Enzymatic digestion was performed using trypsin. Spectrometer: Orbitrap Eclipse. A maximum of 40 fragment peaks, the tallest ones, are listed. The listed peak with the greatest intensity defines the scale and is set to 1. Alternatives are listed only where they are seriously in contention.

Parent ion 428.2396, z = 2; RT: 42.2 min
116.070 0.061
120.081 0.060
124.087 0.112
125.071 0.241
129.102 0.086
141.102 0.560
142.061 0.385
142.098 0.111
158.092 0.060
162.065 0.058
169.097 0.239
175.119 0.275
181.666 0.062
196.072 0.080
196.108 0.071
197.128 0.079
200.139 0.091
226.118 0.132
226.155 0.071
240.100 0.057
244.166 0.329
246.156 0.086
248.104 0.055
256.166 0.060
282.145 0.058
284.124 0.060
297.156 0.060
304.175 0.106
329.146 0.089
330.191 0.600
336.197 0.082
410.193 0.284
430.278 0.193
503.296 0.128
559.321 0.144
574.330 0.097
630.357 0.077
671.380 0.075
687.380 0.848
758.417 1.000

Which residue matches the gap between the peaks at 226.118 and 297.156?
Between the peaks lies a gap of 71.038, matching alanine (A), for which the residue mass is 71.037.

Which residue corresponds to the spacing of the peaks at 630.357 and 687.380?
Spacing 57.023 -> glycine (G), residue mass 57.021.

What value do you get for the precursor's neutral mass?
854.465 Da, calculated as (m/z − 1.00728) × 2.

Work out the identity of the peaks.
175.119 y1 +R
246.156 y2 +A
430.278 y4 +AL
559.321 y5 +E
630.357 y6 +A
687.380 y7 +G
758.417 y8 +A
169.097 b2 +PA
226.118 b3 +G
297.156 b4 +A
158.092 y1-NH3
141.102 a2
256.166 internal ALA
329.146 internal AGAE

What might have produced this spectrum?
PAGAEALAR
Estimated confidence: near certain

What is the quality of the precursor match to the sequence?
The theoretical m/z is 428.2378, which gives an error of +4.2 ppm.